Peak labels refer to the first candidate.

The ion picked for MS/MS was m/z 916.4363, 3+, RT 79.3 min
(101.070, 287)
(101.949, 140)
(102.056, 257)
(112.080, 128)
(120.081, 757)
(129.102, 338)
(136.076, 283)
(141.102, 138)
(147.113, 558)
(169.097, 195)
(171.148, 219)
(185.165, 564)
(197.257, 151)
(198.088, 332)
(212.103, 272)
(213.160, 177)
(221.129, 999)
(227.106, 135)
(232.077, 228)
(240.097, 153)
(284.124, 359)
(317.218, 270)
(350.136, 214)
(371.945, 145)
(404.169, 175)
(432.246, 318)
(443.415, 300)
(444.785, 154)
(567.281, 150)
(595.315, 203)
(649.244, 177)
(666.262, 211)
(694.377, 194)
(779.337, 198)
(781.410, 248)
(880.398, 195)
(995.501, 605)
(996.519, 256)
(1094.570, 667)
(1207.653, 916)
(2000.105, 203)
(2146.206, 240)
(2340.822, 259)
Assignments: 101.070 = Q immonium, 102.056 = E immonium, 120.081 = F immonium, 129.102 = y1-H2O+, 136.076 = Y immonium, 147.113 = y1+, 185.165 = int. VI-CO, 213.160 = int. VI, 221.129 = a2+, 232.077 = int. C(+57.02)A, 317.218 = y3+, 350.136 = int. YDA, 432.246 = y4+, 595.315 = y5+, 666.262 = b6+, 694.377 = y6+, 779.337 = b7+, 781.410 = y7+, 995.501 = y9+, 1094.570 = y10+, 1207.653 = y11+
Shortlist: {"TFDNGMIC(+57.02)ASEQSVIVVDSVYDAVK": 0.90}
PTMs: carbamidomethylation on C8 | Elemental formula: C118H187N29O42S2 | Calculated mass: 2746.2830 Da | Bond coverage: 11 of 24 | Protein match: Aldehyde-alcohol dehydrogenase (adhE, A0A0B7H3C5) | Residues: 239-263 | Order not fixed by the main ion series: T1-M6, C8-V14, V17-D18, A23-V24

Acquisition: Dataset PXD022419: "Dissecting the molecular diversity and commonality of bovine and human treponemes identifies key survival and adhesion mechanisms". Recorded for this sample: material: cell pellet. Digestion of the proteins employed trypsin. Acquisition instrument: Q Exactive.